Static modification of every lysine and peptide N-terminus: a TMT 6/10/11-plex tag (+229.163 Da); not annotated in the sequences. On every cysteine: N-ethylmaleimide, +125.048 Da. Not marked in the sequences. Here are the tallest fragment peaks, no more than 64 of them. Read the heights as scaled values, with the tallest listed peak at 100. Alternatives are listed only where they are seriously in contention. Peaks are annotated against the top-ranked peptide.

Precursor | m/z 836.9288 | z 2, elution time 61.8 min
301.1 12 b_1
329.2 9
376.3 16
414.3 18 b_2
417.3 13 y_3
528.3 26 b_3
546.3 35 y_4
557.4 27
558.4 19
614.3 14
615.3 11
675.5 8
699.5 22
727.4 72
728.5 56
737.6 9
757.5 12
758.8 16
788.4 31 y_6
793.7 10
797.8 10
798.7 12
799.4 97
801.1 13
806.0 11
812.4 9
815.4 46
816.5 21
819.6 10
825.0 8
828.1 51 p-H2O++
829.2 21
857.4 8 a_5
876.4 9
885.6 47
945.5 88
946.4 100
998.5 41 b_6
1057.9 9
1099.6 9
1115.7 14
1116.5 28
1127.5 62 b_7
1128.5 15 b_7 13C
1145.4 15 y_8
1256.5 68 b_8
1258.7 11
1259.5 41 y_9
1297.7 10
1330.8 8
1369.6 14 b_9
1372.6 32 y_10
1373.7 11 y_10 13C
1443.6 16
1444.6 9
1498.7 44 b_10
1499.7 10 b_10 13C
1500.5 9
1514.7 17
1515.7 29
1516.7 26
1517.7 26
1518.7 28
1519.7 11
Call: ALNCEIEELER, probability 99%
PTMs: only the fixed ones | Molecular formula: C68[13C]4H118N17[15N]O25S | Theoretical neutral mass: 1671.8341 Da | Backbone bonds with an ion: 9 of 10 | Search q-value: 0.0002 | Precursor neutral mass: 1671.843 Da

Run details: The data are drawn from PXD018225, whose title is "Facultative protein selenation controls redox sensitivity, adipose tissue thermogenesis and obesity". Derived from Mus musculus. Enzymatic digestion was performed using trypsin. Spectra were acquired by CID fragmentation; the instrument was LTQ Orbitrap Velos. Expect fragment mass errors of up to 0.5 m/z.